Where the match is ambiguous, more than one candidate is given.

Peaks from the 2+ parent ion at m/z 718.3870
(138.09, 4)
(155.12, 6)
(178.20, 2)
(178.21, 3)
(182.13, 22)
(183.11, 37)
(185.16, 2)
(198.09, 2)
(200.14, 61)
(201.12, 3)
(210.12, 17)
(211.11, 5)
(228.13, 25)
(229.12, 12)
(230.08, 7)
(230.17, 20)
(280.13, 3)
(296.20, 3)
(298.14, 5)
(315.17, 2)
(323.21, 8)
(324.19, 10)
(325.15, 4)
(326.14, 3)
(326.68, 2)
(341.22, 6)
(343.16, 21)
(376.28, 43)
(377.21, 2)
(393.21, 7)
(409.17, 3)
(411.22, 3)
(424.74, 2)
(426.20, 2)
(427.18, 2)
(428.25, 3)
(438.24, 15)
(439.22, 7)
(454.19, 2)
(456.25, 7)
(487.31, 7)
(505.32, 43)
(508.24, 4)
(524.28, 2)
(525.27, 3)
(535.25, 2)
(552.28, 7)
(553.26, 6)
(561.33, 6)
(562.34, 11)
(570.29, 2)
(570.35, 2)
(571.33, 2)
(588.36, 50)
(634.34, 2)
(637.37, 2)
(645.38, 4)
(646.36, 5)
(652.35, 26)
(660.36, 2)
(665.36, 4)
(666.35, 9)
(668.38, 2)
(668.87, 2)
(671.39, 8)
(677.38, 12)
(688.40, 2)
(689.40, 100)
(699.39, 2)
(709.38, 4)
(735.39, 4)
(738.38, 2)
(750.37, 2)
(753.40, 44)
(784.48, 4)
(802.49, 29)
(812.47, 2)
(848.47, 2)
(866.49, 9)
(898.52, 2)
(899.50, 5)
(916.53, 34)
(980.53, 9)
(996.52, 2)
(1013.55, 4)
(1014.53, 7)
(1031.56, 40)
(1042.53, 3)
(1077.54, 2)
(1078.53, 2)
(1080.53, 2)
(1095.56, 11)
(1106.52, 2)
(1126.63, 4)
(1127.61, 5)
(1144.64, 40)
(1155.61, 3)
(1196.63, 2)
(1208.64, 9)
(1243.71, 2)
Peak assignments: {"376.28": "y1", "505.32": "y2", "652.35": "y3", "753.40": "y4", "866.49": "y5", "980.53": "y6", "1095.56": "y7", "1208.64": "y8", "228.13": "b2", "341.22": "b3", "456.25": "b4", "570.29": "b5", "487.31": "y2-H2O", "588.36": "y3-CH4SO", "634.34": "y3-H2O", "689.40": "y4-CH4SO", "735.39": "y4-H2O", "802.49": "y5-CH4SO", "848.47": "y5-H2O", "424.74": "y5-H2O²⁺", "916.53": "y6-CH4SO", "1031.56": "y7-CH4SO", "1077.54": "y7-H2O", "1078.53": "y7-NH3", "1144.64": "y8-CH4SO", "1243.71": "y9-CH4SO", "210.12": "b2-H2O", "211.11": "b2-NH3", "323.21": "b3-H2O", "324.19": "b3-NH3", "438.24": "b4-H2O", "439.22": "b4-NH3", "552.28": "b5-H2O", "553.26": "b5-NH3", "665.36": "b6-H2O", "666.35": "b6-NH3", "200.14": "a2", "428.25": "a4", "709.38": "prec-H2O²⁺", "343.16": "int LDN", "230.17": "cleaved tag"}
Likeliest peptide: QVLDNLTM[+15.9949]EK[+229.1629] - 99%
Modified residues: oxidation on M8 and a TMT 6/10/11-plex tag on K10
Formula: C58[13C]4H107N14[15N]O21S
Theoretical neutral mass: 1434.7591 Da
Precursor mass error: +0.2 ppm
Explained intensity: 73%
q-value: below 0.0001
Neutral mass: 1434.759 Da
Order not shown by the fragments: Q1-V2

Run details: The sample was sourced from Mus musculus. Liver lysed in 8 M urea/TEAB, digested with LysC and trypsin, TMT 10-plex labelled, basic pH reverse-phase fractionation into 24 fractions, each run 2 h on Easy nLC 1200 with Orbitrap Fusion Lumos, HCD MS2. Cleaved with trypsin. Acquired on Orbitrap Fusion Lumos with HCD.